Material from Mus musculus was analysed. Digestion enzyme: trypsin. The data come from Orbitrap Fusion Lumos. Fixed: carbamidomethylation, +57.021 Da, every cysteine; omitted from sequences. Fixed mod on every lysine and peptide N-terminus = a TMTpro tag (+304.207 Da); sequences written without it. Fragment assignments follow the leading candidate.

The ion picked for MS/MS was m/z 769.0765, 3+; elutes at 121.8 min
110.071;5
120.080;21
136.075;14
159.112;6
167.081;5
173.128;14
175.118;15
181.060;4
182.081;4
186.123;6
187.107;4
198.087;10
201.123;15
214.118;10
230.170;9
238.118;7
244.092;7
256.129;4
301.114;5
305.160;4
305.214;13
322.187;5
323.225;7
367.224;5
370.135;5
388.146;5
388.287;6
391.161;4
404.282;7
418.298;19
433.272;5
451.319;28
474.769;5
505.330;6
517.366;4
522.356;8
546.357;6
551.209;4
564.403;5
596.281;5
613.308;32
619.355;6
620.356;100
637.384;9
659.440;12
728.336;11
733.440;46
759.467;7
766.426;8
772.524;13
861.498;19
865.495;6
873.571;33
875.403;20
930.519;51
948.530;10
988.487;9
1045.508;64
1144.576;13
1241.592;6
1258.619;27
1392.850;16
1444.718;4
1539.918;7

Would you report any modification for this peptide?
Negative.

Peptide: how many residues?
The peptide has 17 residues.

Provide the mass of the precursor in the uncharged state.
With 1.00728 as the proton mass, (m/z − 1.00728) × 3 = 2304.208 Da.

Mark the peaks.
175.118 y1+
322.187 y2+
613.308 y4+
728.336 y5+
875.403 y6+
988.487 y7+
1045.508 y8+
1144.576 y9+
1258.619 y10+
1444.718 y12+
418.298 b1+
505.330 b2+
620.356 b3+
733.440 b4+
861.498 b5+
948.530 b6+
305.160 y2-NH3+
596.281 y4-NH3+
1241.592 y10-NH3+
930.519 b6-H2O+
159.112 int SV-CO
186.123 int VN-CO
187.107 int SV
214.118 int VN
244.092 int DQ
391.161 int FDQ
120.080 imm F
136.075 imm Y
305.214 cleaved tag

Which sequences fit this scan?
LSDLQSVNVGLFDQYFR
ID confidence: confident